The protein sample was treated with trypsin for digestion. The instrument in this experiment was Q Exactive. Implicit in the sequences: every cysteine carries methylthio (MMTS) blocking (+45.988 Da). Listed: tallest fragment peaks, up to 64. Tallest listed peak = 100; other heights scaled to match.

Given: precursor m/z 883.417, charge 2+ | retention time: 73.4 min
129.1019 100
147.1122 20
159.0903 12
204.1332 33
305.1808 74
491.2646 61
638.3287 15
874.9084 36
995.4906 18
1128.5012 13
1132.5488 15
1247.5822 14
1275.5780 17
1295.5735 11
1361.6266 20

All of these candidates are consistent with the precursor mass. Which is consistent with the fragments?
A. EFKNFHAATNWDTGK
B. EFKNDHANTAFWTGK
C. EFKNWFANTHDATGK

Final answer: B, EFKNDHANTAFWTGK. Totals of matched b and y ions: 5 for A, 11 for B and 6 for C.

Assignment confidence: 99%
Peak assignments:
129.10	y1-H2O
147.11	y1
159.09	W immonium
204.13	y2
305.18	y3
491.26	y4
638.33	y5
874.91	prec-NH3++
995.49	y9
1128.50	b10
1132.55	y10
1247.58	y11
1275.58	b11
1361.63	y12